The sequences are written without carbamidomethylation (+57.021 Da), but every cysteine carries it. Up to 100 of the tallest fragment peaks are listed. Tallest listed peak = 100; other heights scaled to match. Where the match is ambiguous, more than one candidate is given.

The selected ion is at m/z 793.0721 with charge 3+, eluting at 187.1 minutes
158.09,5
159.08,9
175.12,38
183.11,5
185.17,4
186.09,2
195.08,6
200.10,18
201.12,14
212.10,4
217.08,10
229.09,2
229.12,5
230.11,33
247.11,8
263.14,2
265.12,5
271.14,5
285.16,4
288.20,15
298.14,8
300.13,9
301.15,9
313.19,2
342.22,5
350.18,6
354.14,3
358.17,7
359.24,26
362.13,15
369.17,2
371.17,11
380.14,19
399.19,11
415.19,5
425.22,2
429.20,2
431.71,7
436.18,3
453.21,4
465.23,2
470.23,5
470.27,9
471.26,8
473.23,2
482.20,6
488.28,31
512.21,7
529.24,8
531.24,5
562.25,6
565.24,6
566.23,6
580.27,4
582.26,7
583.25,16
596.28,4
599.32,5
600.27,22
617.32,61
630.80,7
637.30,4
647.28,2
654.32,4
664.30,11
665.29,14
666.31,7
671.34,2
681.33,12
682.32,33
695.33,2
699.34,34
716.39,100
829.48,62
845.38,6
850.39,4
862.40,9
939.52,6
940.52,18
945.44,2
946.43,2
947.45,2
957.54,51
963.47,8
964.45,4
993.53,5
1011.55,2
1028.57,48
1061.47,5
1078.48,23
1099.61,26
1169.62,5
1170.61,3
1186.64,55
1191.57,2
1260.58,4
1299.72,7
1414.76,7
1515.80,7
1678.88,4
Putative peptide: TQANNAVYTDISAAQLVEEAIR
Match probability: 99%
PTMs: none
Formula: C101H165N29O37
Precursor mass error: +1.0 ppm
Matched intensity: 84%
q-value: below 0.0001
Annotation:
y1	175.12
y2	288.20
y3	359.24
y4	488.28
y5	617.32
y6	716.39
y7	829.48
y8	957.54
y9	1028.57
y10	1099.61
y11	1186.64
y12	1299.72
y13	1414.76
y14	1515.80
b2	230.11
b3	301.15
b4	415.19
b5	529.24
b6	600.27
b7	699.34
b8	862.40
b10	1078.48
b11	1191.57
y1-NH3	158.09
y3-NH3	342.22
y4-H2O	470.27
y4-NH3	471.26
y5-H2O	599.32
y8-H2O	939.52
y8-NH3	940.52
y9-NH3	1011.55
y11-NH3	1169.62
b2-H2O	212.10
b5-NH3	512.21
b6-H2O	582.26
b6-NH3	583.25
b7-H2O	681.33
b7-NH3	682.32
b8-NH3	845.38
b9-H2O	945.44
b9-NH3	946.43
b12-H2O	1260.58
a7	671.34
int SA	159.08
int IS-H2O	183.11
int AN	186.09
int QA	200.10
int IS	201.12
int TD	217.08
int NN	229.09
int DI	229.12
int YT-H2O	247.11
int VY	263.14
int YT	265.12
int AAQ	271.14
int NAV	285.16
int ANN	300.13
int AQL	313.19
int SAAQ	358.17
int YTD-H2O	362.13
int ANNA	371.17
int YTD	380.14
int VEEA	429.20

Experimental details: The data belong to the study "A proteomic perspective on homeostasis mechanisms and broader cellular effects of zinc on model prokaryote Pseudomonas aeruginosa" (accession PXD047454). Source organism: Pseudomonas aeruginosa PAO1. Sample details: material: cells; medium: M9 minimal medium; time: 16 h (mid-log phase). Digestion of the proteins employed trypsin. Data acquired on Q Exactive.